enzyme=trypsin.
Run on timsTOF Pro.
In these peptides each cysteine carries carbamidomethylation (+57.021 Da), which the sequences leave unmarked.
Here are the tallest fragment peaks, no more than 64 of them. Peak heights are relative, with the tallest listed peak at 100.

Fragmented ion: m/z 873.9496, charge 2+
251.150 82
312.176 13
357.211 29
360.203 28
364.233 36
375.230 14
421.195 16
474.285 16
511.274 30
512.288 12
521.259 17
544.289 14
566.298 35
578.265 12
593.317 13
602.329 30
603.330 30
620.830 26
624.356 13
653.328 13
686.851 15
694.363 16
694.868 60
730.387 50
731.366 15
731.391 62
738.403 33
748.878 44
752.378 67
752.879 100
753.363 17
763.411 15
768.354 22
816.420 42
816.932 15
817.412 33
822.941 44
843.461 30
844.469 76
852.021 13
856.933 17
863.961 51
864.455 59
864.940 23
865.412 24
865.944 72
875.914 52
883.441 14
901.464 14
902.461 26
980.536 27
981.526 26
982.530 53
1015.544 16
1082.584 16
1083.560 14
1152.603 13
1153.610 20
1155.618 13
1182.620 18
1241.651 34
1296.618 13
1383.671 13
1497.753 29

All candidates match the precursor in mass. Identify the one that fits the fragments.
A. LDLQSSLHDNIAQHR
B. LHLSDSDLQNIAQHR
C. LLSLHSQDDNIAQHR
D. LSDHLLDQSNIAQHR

B: LHLSDSDLQNIAQHR. The matched b and y ions number 5 for A, 13 for B, 5 for C and 6 for D.

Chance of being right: 99%
Peak identities: 312.176 y2, 511.274 y4, 624.356 y5, 738.403 y6, 1296.618 y11, 1383.671 y12, 748.878 y13++, 817.412 y14++, 251.150 b2, 364.233 b3, 566.298 b5, 653.328 b6, 768.354 b7, 864.940 prec-H2O++